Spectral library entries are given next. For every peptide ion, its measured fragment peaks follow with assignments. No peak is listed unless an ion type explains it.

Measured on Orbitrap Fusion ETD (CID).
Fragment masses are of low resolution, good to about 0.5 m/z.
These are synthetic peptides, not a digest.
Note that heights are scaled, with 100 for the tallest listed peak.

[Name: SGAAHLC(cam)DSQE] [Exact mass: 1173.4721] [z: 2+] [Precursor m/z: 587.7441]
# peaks
[216.17,5%] b3,
[276.11,6%] y2,
[450.30,9%] b9^2,
[478.26,7%] y4,
[505.26,41%] b10-H2O^2,
[514.37,82%] b10^2,
[537.31,8%] b6,
[579.03,100%] p-H2O^2,
[697.30,18%] b7,
[698.32,5%] b7 M+1,
[751.35,6%] y6,
[812.32,23%] b8,
[813.35,7%] b8 M+1,
[899.36,18%] b9,
[900.34,9%] b9 M+1,
[1027.39,24%] b10,
[1028.40,12%] b10 M+1
$$$$
Estimated confidence: confident, 99%

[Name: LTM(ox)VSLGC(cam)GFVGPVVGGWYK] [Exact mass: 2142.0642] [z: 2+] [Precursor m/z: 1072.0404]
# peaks
[610.34,26%] y5,
[611.27,10%] y5 M+1,
[709.37,14%] y6,
[905.49,23%] y8,
[906.49,15%] y8 M+1,
[962.46,100%] y9,
[963.49,51%] y9 M+1,
[1061.55,20%] y10,
[1163.51,17%] b11-H2O,
[1164.55,10%] b11-H2O M+1,
[1181.52,36%] b11,
[1182.51,24%] b11 M+1,
[1238.56,9%] b12,
[1265.66,18%] y12,
[1266.66,14%] y12 M+1,
[1425.65,8%] y13,
[1426.64,8%] y13 M+1,
[1434.72,8%] b14,
[1482.71,31%] y14,
[1483.68,25%] y14 M+1,
[1533.72,20%] b15,
[1534.71,14%] b15 M+1,
[1595.72,8%] y15
$$$$
Estimated confidence: confident, 99%

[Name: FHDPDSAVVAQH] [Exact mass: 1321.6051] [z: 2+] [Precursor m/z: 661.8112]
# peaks
[285.17,61%] b2,
[355.17,12%] y3,
[382.19,13%] b3-H2O,
[400.20,57%] b3,
[401.13,12%] b3 M+1,
[454.25,16%] y4,
[588.43,23%] y11^2,
[612.37,11%] b5,
[652.61,64%] p-H2O^2,
[711.33,10%] y7,
[869.41,19%] b8,
[870.55,12%] b8 M+1,
[923.46,100%] y9,
[924.40,34%] y9 M+1,
[968.45,17%] b9,
[1038.42,80%] y10,
[1167.48,21%] b11,
[1168.52,10%] b11 M+1
$$$$
Estimated confidence: confident, 99%

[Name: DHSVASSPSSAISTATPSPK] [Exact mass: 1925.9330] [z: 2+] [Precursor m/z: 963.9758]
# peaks
[322.16,12%] b3-H2O,
[421.22,14%] b4-H2O,
[428.29,9%] y4,
[439.23,9%] b4,
[510.25,23%] b5,
[529.28,10%] y5,
[597.26,10%] b6,
[666.25,24%] b7-H2O,
[667.27,9%] b7-H2O M+1,
[684.33,20%] b7,
[788.44,19%] y8,
[789.35,8%] y8 M+1,
[901.52,9%] y9,
[906.68,19%] y19^2,
[937.23,11%] b10-H2O,
[955.12,63%] p-H2O^2,
[1139.44,14%] b12,
[1140.49,8%] b12 M+1,
[1243.61,100%] y13,
[1244.61,60%] y13 M+1,
[1330.64,32%] y14,
[1331.64,25%] y14 M+1,
[1417.73,40%] y15,
[1418.68,27%] y15 M+1,
[1488.71,39%] y16,
[1489.68,26%] y16 M+1,
[1499.68,14%] b16,
[1587.83,12%] y17,
[1588.77,11%] y17 M+1,
[1674.77,12%] y18,
[1675.81,11%] y18 M+1
$$$$
Estimated confidence: confident, 99%

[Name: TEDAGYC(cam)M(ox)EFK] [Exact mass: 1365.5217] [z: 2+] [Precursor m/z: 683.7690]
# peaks
[346.17,22%] b3,
[417.24,16%] b4,
[568.90,35%] y9^2,
[570.23,22%] y4,
[619.32,34%] b6-H2O,
[620.33,16%] b6-H2O M+1,
[637.20,21%] b6,
[674.57,100%] p-H2O^2,
[730.28,39%] y5,
[893.37,25%] y6,
[950.36,64%] y7,
[951.32,29%] y7 M+1,
[1021.44,32%] y8,
[1136.37,63%] y9,
[1137.32,30%] y9 M+1
$$$$
Estimated confidence: confident, 99%

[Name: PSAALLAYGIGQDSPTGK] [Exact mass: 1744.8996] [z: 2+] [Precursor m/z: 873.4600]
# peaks
[402.29,20%] y4,
[440.33,16%] b5,
[489.27,20%] y5,
[553.33,24%] b6,
[604.29,14%] y6,
[624.33,34%] b7,
[625.39,11%] b7 M+1,
[732.38,17%] y7,
[769.40,11%] b8-H2O,
[787.40,45%] b8,
[788.42,19%] b8 M+1,
[789.40,83%] y8,
[790.39,33%] y8 M+1,
[844.46,20%] b9,
[864.64,55%] p-H2O^2,
[902.43,22%] y9,
[957.55,37%] b10,
[958.52,22%] b10 M+1,
[959.44,100%] y10,
[960.45,47%] y10 M+1,
[1014.56,13%] b11,
[1122.54,79%] y11,
[1123.50,43%] y11 M+1,
[1193.51,60%] y12,
[1194.53,42%] y12 M+1,
[1257.60,20%] b13,
[1258.65,14%] b13 M+1,
[1306.62,30%] y13,
[1307.60,21%] y13 M+1,
[1344.63,20%] b14,
[1345.60,15%] b14 M+1
$$$$
Estimated confidence: confident, 99%